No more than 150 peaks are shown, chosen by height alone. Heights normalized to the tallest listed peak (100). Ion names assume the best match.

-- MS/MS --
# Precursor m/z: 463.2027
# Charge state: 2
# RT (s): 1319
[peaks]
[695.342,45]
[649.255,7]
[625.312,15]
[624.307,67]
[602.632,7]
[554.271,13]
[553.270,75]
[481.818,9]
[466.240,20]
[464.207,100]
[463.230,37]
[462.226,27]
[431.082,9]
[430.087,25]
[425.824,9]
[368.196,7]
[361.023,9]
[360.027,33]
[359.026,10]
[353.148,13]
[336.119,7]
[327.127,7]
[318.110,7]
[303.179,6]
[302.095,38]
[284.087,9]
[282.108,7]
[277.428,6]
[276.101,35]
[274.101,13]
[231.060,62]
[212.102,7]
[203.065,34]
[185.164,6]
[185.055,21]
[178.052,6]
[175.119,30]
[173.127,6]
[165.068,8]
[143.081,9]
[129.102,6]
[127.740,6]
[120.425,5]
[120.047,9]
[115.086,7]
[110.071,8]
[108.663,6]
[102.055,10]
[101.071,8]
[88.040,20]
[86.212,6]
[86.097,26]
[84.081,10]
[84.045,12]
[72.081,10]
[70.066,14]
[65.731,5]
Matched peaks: y1 = 175.119; y2 = 303.179; y3 = 466.240; y4 = 553.270; y5 = 624.307; y6 = 695.342; b2 = 231.060; b3 = 302.095; b3-H2O = 284.087; a1 = 88.040; a2 = 203.065; a3 = 274.101; internal AA-CO = 115.086; internal AA = 143.081; immonium Q-NH3 = 84.045; immonium Q = 101.071; y4 iso1 = 554.271; y5 iso1 = 625.312
Proposed peptide: DDAASYQR (confident)
Modified residues: none
Molecular formula: C37H56N12O16
Theoretical neutral mass: 924.3937 Da
Precursor mass error: -3.1 ppm
Matched intensity: 47%
Cleavages seen: 6 of 7
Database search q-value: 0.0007
Organism: Homo sapiens
Cleavage: one end was not made by the enzyme
Order not shown by the fragments: none

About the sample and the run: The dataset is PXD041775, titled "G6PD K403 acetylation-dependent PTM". organism=Homo sapiens. Experimental condition: strain: HEK293T; material: immunoprecipitated Flag-tagged G6PD (gel band); extract: anti-Flag immunoprecipitation, in-gel tryptic digest. Proteolysis was carried out with trypsin. Which instrument and fragmentation? Q Exactive and HCD.